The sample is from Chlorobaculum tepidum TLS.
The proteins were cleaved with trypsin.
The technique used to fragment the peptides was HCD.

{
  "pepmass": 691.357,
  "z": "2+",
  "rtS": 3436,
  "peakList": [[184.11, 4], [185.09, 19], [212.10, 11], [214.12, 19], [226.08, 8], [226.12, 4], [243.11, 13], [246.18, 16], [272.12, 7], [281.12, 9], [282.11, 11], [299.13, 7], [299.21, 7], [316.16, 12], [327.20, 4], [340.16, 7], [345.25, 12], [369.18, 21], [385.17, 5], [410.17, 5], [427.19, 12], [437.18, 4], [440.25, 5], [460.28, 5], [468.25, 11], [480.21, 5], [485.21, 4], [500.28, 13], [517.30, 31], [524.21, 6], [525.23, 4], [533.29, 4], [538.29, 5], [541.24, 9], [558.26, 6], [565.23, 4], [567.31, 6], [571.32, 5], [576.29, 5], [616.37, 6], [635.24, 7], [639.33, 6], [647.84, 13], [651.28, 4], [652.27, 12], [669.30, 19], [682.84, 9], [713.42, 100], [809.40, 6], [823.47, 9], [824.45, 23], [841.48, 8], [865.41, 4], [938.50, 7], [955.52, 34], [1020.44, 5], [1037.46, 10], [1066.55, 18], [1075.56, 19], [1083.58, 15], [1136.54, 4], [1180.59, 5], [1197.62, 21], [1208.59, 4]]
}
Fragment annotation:
* 246.18 = y2 +VK
* 345.25 = y3 +V
* 460.28 = y4 +D
* 517.30 = y5 +G
* 616.37 = y6 +V
* 713.42 = y7 +P
* 841.48 = y8 +Q
* 955.52 = y9 +N
* 1083.58 = y10 +Q
* 1197.62 = y11 +N
* 647.84 = y12 2+ +P
* 185.09 = b2 +SP
* 299.13 = b3 +N
* 427.19 = b4 +Q
* 541.24 = b5 +N
* 669.30 = b6 +Q
* 865.41 = b8 +PV
* 1037.46 = b10 +GD
* 1136.54 = b11 +V
* 823.47 = y8-H2O
* 824.45 = y8-NH3
* 938.50 = y9-NH3
* 1066.55 = y10-NH3
* 533.29 = y10-H2O 2+
* 1180.59 = y11-NH3
* 639.33 = y12-NH3 2+
* 281.12 = b3-H2O
* 282.11 = b3-NH3
* 410.17 = b4-NH3
* 524.21 = b5-NH3
* 651.28 = b6-H2O
* 652.27 = b6-NH3
* 1020.44 = b10-NH3
* 682.84 = prec-NH3 2+
* 184.11 = int PN-CO
* 212.10 = int PN
* 226.12 = int QP
* 243.11 = int NQ
* 272.12 = int VGD
* 340.16 = int PNQ
* 369.18 = int PVGD
* 468.25 = int PVGDV
* 485.21 = int NQNQ
* 567.31 = int PVGDVV
Leading candidate: SPNQNQPVGDVVK
Chance of being right: 99%
Modified residues: none
Bonds covered: 11 of 12
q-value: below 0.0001
Apparently also in the isolation window: AAAIQPSAESAPQAAHAPQQK (3+), giving b3 214.12, b4 327.20, y4 500.28, y5 571.32, y10 1075.56